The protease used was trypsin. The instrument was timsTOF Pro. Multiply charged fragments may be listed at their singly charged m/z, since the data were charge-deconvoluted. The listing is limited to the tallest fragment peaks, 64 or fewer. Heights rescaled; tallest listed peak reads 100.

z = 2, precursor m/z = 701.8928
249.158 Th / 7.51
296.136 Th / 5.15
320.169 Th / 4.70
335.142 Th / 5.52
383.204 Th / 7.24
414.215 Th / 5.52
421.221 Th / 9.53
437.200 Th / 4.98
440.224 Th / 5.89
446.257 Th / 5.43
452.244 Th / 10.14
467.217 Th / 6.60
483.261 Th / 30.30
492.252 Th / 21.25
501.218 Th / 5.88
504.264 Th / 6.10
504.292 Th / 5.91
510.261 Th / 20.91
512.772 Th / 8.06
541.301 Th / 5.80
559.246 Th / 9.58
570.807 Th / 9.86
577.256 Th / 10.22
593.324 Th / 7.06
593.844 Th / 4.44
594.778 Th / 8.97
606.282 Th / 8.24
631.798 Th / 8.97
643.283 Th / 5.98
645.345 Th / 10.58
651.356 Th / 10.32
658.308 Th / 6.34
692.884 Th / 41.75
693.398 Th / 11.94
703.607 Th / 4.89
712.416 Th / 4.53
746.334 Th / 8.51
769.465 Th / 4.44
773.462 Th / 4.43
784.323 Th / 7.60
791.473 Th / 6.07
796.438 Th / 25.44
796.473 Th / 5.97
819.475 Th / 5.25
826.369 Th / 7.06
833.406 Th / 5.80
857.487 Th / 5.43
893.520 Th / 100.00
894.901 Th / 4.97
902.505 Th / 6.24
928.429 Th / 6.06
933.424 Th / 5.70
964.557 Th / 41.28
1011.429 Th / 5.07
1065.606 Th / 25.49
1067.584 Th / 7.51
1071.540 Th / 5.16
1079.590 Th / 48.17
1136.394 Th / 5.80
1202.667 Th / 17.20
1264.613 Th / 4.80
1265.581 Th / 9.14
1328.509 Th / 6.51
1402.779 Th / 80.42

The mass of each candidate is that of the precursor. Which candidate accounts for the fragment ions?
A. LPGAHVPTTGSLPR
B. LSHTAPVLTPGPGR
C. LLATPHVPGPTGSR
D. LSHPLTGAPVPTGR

Chosen: B (LSHTAPVLTPGPGR).

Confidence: 99%
Fragment assignments:
320.169: b3-H2O
421.221: b4-H2O
483.261: y5
492.252: b5-H2O
510.261: b5
593.324: y12-NH3 2+
645.345: y13 2+
692.884: parent-H2O 2+
791.473: a8
796.473: y8
819.475: b8
893.520: y9
902.505: b9-H2O
964.557: y10
1065.606: y11
1202.667: y12
1402.779: parent